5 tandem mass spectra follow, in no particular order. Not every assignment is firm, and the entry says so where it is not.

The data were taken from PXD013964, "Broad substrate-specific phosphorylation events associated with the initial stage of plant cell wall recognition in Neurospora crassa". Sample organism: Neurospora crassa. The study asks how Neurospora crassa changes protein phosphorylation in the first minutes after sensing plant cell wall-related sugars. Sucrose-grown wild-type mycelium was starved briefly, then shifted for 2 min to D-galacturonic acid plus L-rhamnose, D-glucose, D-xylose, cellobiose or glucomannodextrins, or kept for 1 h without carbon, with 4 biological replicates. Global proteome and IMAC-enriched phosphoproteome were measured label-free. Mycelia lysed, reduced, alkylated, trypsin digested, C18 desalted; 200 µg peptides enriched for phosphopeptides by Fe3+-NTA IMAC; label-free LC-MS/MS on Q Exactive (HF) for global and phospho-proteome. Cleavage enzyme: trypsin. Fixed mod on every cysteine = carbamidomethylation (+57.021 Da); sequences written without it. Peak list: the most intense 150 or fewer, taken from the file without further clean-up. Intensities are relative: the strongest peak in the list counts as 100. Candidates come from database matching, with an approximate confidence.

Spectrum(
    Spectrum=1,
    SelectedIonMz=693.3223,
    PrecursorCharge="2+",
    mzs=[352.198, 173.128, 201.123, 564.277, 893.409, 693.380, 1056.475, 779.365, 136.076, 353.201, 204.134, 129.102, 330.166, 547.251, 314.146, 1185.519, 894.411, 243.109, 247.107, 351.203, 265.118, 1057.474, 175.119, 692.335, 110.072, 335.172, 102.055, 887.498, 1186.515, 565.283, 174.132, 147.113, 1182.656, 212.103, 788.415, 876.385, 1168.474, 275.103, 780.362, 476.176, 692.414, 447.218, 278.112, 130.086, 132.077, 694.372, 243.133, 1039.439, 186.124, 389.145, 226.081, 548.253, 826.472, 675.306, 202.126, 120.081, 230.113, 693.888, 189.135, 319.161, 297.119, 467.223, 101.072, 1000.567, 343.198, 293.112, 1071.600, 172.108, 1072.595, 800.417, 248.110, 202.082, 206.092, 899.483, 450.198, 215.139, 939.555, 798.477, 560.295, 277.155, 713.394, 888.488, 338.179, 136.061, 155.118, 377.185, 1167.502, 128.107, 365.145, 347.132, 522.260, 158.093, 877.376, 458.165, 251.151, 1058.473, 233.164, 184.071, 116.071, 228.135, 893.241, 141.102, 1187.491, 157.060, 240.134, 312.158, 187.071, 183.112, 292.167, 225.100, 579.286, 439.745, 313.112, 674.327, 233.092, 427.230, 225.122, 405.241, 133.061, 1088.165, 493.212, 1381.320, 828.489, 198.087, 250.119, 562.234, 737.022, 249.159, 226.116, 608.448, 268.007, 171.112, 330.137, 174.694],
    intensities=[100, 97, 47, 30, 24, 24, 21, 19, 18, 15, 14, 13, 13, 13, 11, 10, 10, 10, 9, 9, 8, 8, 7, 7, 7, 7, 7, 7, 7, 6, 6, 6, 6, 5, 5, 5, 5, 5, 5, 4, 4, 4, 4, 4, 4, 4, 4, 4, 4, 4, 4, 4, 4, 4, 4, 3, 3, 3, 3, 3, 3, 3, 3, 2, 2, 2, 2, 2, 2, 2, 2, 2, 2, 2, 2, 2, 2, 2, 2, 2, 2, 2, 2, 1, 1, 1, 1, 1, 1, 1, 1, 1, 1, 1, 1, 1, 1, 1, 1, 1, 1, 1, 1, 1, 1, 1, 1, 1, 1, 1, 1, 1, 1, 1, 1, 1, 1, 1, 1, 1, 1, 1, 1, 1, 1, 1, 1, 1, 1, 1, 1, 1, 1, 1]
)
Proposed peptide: SLEYNSQPDYR[Methyl] (very likely, 85%) or none of these (long shot, 15%)
Residues whose order the peaks leave open: S1-L2, S6-Q7
Annotation: 101.072 -> imm Q | 102.055 -> imm E | 136.076 -> imm Y | 172.108 -> y1-NH3 | 173.128 -> a2 | 174.132 -> a2+i | 183.112 -> b2-H2O | 184.071 -> internal-NS-H2O | 189.135 -> y1 | 201.123 -> b2 | 202.082 -> internal-NS | 202.126 -> b2+i | 215.139 -> internal-LE-CO | 225.122 -> internal-LE-H2O | 243.133 -> internal-LE | 250.119 -> internal-YN-CO | 265.118 -> internal-EY-CO | 275.103 -> internal-EY-H2O | 278.112 -> internal-YN | 293.112 -> internal-EY | 312.158 -> b3-H2O | 330.166 -> b3 | 335.172 -> y2-NH3 | 347.132 -> internal-YNS-H2O | 352.198 -> y2 | 353.201 -> y2+i | 365.145 -> internal-YNS | 450.198 -> y3-NH3 | 467.223 -> y3 | 547.251 -> y4-NH3 | 548.253 -> y4-NH3+i | 564.277 -> y4 | 565.283 -> y4+i | 674.327 -> y5-H2O | 675.306 -> y5-NH3 | 779.365 -> y6 | 780.362 -> y6+i | 876.385 -> y7-NH3 | 893.409 -> y7 | 894.411 -> y7+i | 1039.439 -> y8-NH3 | 1056.475 -> y8 | 1057.474 -> y8+i | 1058.473 -> y8+2i | 1167.502 -> y9-H2O | 1185.519 -> y9 | 1186.515 -> y9+i

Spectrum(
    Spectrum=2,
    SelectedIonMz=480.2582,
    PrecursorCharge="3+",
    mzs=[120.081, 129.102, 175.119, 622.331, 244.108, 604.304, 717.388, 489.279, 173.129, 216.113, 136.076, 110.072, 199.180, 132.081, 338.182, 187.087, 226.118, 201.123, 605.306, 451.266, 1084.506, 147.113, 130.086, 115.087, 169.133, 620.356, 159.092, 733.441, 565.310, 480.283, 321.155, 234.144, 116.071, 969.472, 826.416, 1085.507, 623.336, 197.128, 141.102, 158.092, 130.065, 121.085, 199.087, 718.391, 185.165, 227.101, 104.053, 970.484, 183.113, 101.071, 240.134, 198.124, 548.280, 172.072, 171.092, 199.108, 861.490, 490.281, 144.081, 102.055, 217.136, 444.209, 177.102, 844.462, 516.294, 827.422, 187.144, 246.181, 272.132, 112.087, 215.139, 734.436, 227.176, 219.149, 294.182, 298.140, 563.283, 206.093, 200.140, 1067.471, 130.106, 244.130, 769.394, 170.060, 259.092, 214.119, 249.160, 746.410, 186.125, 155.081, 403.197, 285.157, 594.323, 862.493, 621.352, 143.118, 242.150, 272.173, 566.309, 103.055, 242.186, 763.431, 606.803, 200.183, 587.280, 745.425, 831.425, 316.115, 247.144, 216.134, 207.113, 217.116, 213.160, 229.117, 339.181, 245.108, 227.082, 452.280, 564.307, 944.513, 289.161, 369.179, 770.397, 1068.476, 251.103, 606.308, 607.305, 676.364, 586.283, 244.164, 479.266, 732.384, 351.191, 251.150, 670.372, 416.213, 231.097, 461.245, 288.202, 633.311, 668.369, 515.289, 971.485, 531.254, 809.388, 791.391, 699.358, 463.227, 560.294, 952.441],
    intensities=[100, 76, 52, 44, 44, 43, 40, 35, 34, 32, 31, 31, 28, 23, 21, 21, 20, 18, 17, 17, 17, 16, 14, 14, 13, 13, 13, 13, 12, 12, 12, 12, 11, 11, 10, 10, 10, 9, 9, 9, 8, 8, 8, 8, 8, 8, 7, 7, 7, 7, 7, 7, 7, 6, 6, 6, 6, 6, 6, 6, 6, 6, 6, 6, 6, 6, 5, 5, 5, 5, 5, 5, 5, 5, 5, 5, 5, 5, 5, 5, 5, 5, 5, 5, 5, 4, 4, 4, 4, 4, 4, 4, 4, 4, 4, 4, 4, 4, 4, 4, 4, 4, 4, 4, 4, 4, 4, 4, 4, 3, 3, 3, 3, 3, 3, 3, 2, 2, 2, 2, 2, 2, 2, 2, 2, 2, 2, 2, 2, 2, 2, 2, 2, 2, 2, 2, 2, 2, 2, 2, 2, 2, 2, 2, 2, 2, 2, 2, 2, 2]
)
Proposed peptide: IIKDE[Methyl]GFGNLYR (likely, 80%) or IIKD[Methyl]EGFGNLYR (long shot, 10%)
The fragments leave the site open.
Annotation for the first candidate: 112.087 -> imm R-NH3 | 120.081 -> imm F | 121.085 -> imm F+i | 136.076 -> imm Y | 158.092 -> y1-NH3 | 169.133 -> b3-H2O²⁺ | 175.119 -> y1 | 199.180 -> a2 | 200.183 -> a2+i | 227.176 -> b2 | 285.157 -> internal-GNL | 316.115 -> internal-DE[Methyl]G | 321.155 -> y2-NH3 | 338.182 -> y2 | 444.209 -> internal-KDE[Methyl]G | 451.266 -> y3 | 548.280 -> y4-NH3 | 565.310 -> y4 | 566.309 -> y4+i | 606.803 -> y10²⁺ | 607.305 -> y10²⁺+i | 622.331 -> y5 | 623.336 -> y5+i | 670.372 -> b6 | 769.394 -> y6 | 770.397 -> y6+i | 809.388 -> y7-NH3 | 826.416 -> y7 | 827.422 -> y7+i | 969.472 -> y8 | 970.484 -> y8+i | 971.485 -> y8+2i | 1067.471 -> y9-NH3 | 1068.476 -> y9-NH3+i | 1084.506 -> y9 | 1085.507 -> y9+i

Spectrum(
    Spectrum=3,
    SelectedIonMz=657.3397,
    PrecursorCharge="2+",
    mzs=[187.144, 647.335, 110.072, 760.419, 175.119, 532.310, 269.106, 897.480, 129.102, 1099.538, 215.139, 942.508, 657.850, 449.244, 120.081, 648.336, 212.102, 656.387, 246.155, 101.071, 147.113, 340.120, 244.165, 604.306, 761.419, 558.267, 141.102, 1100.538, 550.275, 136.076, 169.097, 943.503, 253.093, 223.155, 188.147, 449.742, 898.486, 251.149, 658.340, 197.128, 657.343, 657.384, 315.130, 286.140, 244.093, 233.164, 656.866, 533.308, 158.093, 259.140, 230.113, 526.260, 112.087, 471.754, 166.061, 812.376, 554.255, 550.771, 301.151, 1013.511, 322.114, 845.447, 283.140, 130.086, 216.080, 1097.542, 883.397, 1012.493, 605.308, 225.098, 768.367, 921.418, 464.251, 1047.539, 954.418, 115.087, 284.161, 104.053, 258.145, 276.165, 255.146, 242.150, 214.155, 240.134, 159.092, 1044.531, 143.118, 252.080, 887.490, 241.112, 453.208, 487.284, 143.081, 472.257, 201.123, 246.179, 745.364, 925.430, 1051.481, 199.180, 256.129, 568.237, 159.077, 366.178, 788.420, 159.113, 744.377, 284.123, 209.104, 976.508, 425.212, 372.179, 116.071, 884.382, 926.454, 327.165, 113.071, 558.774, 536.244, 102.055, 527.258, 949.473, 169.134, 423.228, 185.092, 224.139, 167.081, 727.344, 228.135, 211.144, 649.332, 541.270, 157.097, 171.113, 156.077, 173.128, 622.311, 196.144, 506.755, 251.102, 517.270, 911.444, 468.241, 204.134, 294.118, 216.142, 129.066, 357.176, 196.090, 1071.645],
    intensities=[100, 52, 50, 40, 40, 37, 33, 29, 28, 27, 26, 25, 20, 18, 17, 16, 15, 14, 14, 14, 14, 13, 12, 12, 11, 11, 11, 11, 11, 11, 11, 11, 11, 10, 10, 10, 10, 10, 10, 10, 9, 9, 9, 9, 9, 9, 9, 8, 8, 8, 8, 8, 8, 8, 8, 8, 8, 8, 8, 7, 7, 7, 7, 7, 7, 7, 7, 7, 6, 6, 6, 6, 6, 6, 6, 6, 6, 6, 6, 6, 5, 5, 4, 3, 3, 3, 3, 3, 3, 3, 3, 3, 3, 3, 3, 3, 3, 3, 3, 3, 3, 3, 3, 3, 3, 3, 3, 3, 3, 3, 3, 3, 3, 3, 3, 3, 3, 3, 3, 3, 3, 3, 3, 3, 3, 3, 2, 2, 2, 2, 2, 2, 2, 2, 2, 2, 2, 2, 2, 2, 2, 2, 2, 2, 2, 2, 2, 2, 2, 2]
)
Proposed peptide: TLSDHIDE[Methyl]ITR (very likely, 90%)
Residues whose order the peaks leave open: T1-L2
Annotation: 110.072 -> imm H | 112.087 -> imm R-NH3 | 158.093 -> y1-NH3 | 173.128 -> internal-LS-CO | 175.119 -> y1 | 187.144 -> a2 | 188.147 -> a2+i | 197.128 -> b2-H2O | 201.123 -> internal-LS | 215.139 -> b2 | 216.142 -> b2+i | 223.155 -> internal-HI-CO | 225.098 -> internal-DH-CO | 251.149 -> internal-HI | 253.093 -> internal-DH | 259.140 -> y2-NH3 | 276.165 -> y2 | 284.161 -> b3-H2O | 366.178 -> internal-DHI | 372.179 -> internal-IDE[Methyl] | 449.244 -> y7²⁺ | 449.742 -> y7²⁺+i | 453.208 -> internal-LSDH | 506.755 -> y8²⁺ | 526.260 -> a5 | 532.310 -> y4 | 536.244 -> b5-H2O | 541.270 -> y9-H2O²⁺ | 550.275 -> y9²⁺ | 554.255 -> b5 | 647.335 -> y5 | 648.336 -> y5+i | 657.343 -> precursor²⁺ | 760.419 -> y6 | 761.419 -> y6+i | 897.480 -> y7 | 898.486 -> y7+i | 925.430 -> b8 | 1099.538 -> y9 | 1100.538 -> y9+i

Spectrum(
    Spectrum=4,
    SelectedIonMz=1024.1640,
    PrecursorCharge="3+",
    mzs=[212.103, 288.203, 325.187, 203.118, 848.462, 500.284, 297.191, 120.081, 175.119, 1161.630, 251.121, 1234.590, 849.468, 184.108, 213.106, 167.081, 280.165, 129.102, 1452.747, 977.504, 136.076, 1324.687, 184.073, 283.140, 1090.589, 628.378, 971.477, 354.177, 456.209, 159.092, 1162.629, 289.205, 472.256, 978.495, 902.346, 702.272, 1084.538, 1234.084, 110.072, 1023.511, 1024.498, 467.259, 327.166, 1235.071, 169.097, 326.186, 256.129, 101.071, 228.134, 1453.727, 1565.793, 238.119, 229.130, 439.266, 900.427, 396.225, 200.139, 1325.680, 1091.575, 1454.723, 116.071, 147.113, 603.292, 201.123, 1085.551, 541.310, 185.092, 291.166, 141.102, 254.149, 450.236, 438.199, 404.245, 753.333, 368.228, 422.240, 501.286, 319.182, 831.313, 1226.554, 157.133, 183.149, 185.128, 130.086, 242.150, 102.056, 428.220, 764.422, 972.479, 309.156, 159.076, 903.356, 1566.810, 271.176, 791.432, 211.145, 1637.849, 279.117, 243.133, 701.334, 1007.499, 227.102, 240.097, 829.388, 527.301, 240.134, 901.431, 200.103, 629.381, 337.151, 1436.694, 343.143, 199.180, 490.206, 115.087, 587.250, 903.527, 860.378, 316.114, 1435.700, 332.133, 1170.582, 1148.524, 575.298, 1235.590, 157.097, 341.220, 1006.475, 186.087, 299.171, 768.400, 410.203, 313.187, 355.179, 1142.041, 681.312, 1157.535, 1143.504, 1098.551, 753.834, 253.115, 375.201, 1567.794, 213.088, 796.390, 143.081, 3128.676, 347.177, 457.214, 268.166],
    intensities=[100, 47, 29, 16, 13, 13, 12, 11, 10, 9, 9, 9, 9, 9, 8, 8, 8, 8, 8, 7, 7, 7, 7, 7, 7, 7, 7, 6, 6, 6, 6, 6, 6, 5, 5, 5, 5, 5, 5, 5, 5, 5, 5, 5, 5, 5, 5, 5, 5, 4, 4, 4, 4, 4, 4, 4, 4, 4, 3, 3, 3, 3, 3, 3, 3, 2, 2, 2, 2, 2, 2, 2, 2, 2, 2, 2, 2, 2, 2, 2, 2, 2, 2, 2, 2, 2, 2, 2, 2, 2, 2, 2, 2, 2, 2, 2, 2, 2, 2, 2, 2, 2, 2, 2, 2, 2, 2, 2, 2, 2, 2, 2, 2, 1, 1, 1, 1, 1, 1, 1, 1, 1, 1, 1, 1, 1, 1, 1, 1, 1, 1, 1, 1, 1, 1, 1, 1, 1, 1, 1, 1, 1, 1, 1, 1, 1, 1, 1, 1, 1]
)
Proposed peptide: FMPNIPSAAEMDEAIQYALEGYKPDLR isolated at M+1 (likely, 75%) or FMPNIPSAAEMDEAIQ[Deamidated]YALEGYKPDLR (long shot, 20%)
A deamidated peptide is hard to tell from a heavier isotope of the unmodified one.
Annotation for the first candidate: 101.071 -> imm Q | 102.056 -> imm E | 120.081 -> imm F | 136.076 -> imm Y | 175.119 -> y1 | 238.119 -> internal-PSA-H2O | 251.121 -> a2 | 256.129 -> internal-PSA | 271.176 -> y2-NH3 | 279.117 -> b2 | 288.203 -> y2 | 289.205 -> y2+i | 313.187 -> internal-AIQ | 316.114 -> internal-DEA | 325.187 -> internal-PNI | 327.166 -> internal-PSAA | 343.143 -> internal-MPN | 396.225 -> y6²⁺ | 422.240 -> internal-PNIP | 456.209 -> internal-PSAAE | 457.214 -> internal-PSAAE+i | 490.206 -> b4 | 500.284 -> y4 | 501.286 -> y4+i | 575.298 -> a5 | 587.250 -> internal-PSAAEM | 603.292 -> b5 | 628.378 -> y5 | 629.381 -> y5+i | 791.432 -> y6 | 848.462 -> y7 | 849.468 -> y7+i | 977.504 -> y8 | 1090.589 -> y9 | 1142.041 -> y20²⁺ | 1161.630 -> y10 | 1162.629 -> y10+i | 1234.084 -> y22²⁺ | 1234.590 -> y22²⁺+i | 1324.687 -> y11 | 1325.680 -> y11+i | 1452.747 -> y12

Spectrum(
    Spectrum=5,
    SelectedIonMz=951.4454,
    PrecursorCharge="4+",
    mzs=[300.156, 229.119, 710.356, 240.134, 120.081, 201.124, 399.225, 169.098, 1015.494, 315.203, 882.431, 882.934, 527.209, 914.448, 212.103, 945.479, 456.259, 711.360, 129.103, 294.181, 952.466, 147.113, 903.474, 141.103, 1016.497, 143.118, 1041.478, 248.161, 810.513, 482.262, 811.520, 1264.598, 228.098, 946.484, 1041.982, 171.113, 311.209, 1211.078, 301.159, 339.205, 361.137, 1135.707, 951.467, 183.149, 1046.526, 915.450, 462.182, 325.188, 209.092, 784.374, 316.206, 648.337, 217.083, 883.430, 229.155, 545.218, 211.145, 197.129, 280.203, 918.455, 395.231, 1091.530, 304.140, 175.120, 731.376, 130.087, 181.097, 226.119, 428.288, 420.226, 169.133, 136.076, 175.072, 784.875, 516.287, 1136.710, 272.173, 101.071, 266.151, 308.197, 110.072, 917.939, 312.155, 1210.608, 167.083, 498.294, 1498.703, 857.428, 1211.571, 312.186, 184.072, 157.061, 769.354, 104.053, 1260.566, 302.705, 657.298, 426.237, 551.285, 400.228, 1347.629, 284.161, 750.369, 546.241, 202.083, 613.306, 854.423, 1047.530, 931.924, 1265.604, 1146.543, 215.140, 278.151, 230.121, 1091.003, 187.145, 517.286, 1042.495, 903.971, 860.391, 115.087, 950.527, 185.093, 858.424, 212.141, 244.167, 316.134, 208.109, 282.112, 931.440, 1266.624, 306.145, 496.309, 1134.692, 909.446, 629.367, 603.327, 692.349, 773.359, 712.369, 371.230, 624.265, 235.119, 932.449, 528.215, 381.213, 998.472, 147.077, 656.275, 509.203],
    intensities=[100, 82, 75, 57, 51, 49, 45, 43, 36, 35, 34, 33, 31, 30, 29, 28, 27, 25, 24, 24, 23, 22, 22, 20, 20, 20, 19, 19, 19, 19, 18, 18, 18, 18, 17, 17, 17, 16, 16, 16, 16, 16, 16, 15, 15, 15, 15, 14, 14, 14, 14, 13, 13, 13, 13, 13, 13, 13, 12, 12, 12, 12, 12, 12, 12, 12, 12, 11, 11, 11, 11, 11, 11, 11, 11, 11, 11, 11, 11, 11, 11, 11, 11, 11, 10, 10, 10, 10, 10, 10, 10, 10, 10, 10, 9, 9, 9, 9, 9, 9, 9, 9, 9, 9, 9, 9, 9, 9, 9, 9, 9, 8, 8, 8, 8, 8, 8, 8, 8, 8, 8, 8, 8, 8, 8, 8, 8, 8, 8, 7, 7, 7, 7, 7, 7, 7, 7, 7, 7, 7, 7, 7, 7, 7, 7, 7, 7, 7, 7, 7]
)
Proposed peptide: DLAVVDCSPLTLPAAVSCAPVS[Phospho]PHSMTPSSAFPSPR isolated at M+1 (very likely, 90%)
Residues whose order the peaks leave open: D1-L2, D6-C7, P9-S22, P23-H24, S25-M26, P28-A31, P33-S34
Annotation: 104.053 -> imm M | 110.072 -> imm H | 120.081 -> imm F | 175.120 -> y1 | 201.124 -> a2 | 229.119 -> b2 | 230.121 -> b2+i | 240.134 -> internal-PAA | 272.173 -> y2 | 300.156 -> b3 | 301.159 -> b3+i | 306.145 -> internal-SAF | 339.205 -> internal-PAAV | 371.230 -> a4 | 381.213 -> b4-H2O | 399.225 -> b4 | 400.228 -> b4+i | 426.237 -> internal-PAAVS | 456.259 -> y4 | 498.294 -> b5 | 603.327 -> y5 | 773.359 -> b7 | 784.374 -> y15-H3PO4²⁺ | 784.875 -> y15-H3PO4²⁺+i | 860.391 -> b8 | 882.431 -> y17-H3PO4²⁺ | 882.934 -> y17-H3PO4²⁺+i | 883.430 -> y17-H3PO4²⁺+2i | 917.939 -> y18-H3PO4²⁺ | 945.479 -> y9 | 946.484 -> y9+i | 1041.478 -> y20-H3PO4²⁺ | 1041.982 -> y20-H3PO4²⁺+i | 1046.526 -> y10 | 1047.530 -> y10+i | 1091.003 -> y21-H3PO4²⁺ | 1264.598 -> y12 | 1265.604 -> y12+i | 1266.624 -> b12-H2O | 1498.703 -> y14